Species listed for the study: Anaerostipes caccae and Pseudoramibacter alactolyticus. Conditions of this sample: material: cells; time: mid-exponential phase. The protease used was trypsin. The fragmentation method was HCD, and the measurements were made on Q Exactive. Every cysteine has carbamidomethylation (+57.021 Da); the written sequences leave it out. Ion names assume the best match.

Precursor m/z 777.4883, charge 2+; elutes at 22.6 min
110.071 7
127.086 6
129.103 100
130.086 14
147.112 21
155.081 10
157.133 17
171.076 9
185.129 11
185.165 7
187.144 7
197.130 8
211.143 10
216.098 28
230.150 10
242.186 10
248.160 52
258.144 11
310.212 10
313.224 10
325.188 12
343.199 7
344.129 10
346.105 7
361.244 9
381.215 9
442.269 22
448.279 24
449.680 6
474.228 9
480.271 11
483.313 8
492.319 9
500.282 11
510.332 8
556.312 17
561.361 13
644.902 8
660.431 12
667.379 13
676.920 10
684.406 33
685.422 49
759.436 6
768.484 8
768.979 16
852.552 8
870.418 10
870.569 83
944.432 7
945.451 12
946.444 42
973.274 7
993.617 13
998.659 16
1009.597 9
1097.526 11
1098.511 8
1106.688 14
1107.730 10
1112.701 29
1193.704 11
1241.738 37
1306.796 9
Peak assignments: 129.103 y1-18 | 130.086 y1-17 | 147.112 y1 | 157.133 a2 | 185.129 b2 | 211.143 int(PI) | 230.150 y2-18 | 242.186 int(LK) | 248.160 y2 | 258.144 int(KE) | 310.212 int(PIV) | 313.224 b3 | 361.244 y3 | 442.269 b4 | 448.279 y4 | 500.282 int(KENK) | 510.332 int(PIVIS) | 556.312 b5 | 561.361 y5 | 644.902 b12-18^2+ | 660.431 y6 | 667.379 b6-17 | 676.920 y12-17^2+ | 684.406 b6 | 685.422 y12^2+ | 768.484 precursor-18^2+ | 768.979 precursor-17^2+ | 852.552 y8-18 | 870.569 y8 | 993.617 b9 | 998.659 y9 | 1106.688 b10 | 1112.701 y10 | 1193.704 b11 | 1241.738 y11 | 1306.796 b12
Shortlist:
#1 ALKENKPIVISITK: confident
Modifications: none
Backbone bonds with an ion: 11 of 13
Order taken from the database: A1-L2, P7-I8